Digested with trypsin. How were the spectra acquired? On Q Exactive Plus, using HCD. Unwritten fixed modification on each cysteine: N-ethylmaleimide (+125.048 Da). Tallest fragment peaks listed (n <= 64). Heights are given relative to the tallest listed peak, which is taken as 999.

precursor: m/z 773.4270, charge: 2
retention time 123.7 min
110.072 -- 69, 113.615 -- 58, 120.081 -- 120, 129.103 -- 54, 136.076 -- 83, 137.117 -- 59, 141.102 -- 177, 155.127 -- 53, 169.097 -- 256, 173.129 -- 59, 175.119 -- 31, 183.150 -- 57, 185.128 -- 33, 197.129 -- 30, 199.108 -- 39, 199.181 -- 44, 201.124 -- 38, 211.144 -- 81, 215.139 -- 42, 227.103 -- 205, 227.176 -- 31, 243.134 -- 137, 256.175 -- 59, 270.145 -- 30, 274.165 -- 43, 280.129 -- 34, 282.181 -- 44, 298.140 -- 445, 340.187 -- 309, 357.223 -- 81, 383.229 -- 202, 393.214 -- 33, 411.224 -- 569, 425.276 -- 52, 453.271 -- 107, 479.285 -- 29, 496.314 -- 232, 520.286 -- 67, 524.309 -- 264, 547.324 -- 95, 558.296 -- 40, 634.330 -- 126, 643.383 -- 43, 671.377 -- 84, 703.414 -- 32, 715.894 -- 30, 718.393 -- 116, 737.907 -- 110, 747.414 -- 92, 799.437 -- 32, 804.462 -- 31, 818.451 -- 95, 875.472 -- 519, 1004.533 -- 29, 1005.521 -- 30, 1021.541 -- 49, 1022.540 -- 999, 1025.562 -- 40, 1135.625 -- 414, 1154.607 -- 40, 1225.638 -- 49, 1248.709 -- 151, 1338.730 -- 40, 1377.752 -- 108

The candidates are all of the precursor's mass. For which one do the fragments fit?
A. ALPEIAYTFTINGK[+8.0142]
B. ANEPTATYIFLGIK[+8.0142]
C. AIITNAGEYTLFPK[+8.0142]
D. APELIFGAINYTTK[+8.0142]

D fits best.

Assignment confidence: confident
Peaks accounted for: 120.08 [immonium F]; 136.08 [immonium Y]; 137.12 [y1-H2O]; 141.10 [a2]; 155.13 [y1]; 169.10 [b2]; 185.13 [internal AI]; 199.11 [internal PE-CO]; 199.18 [internal LI-CO]; 215.14 [internal EL-CO]; 227.10 [internal PE]; 227.18 [internal LI]; 243.13 [internal EL]; 256.18 [y2]; 270.15 [a3]; 280.13 [b3-H2O]; 298.14 [b3]; 340.19 [internal PEL]; 357.22 [y3]; 383.23 [a4]; 393.21 [b4-H2O]; 411.22 [b4]; 453.27 [internal PELI]; 496.31 [a5]; 520.29 [y4]; 524.31 [b5]; 634.33 [y5]; 643.38 [a6]; 671.38 [b6]; 737.91 [y13++]; 747.41 [y6]; 799.44 [b8]; 818.45 [y7]; 875.47 [y8]; 1004.53 [y9-H2O]; 1005.52 [y9-NH3]; 1022.54 [y9]; 1135.63 [y10]; 1248.71 [y11]; 1377.75 [y12]